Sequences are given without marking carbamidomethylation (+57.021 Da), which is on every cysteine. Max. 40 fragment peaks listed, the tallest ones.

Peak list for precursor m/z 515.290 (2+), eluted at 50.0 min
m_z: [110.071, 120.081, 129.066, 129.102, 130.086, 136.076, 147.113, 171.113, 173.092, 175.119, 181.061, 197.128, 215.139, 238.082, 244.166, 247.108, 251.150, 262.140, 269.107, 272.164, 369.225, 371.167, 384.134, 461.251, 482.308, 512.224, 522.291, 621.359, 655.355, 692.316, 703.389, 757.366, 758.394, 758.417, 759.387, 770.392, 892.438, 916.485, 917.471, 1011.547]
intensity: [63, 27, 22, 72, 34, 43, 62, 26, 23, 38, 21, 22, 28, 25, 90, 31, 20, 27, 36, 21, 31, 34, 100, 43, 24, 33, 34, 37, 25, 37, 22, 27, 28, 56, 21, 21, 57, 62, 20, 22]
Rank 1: IGTHVFLDK
Certainty: 0.99
Other possibilities: n/a
Mods: none
Chemical formula: C48H76N12O13
Cleavages seen: 8 of 8
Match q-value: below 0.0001
Source protein: Serpin domain-containing protein (g.31306, A0A1B6G4L5)
Precursor neutral mass: 1028.565 Da
Peak identities: a3 at 244.166; y1-H2O at 129.102; immonium H at 110.071; y1 at 147.113; y8 at 916.485; y6 at 758.417; y5 at 621.359; y1-NH3 at 130.086; y4 at 522.291; y2 at 262.140; immonium F at 120.081; b2 at 171.113; b6 at 655.355; b3 at 272.164

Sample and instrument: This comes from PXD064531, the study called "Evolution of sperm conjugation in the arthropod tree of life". Conditions of this sample: organism: Cuerna striata; material: spermatostyles (pooled from several males); extract: SDS-PAGE gel slice, in-gel tryptic digest; fraction: gel slice 3. For digestion, trypsin was used. The instrument used was Orbitrap Fusion Lumos.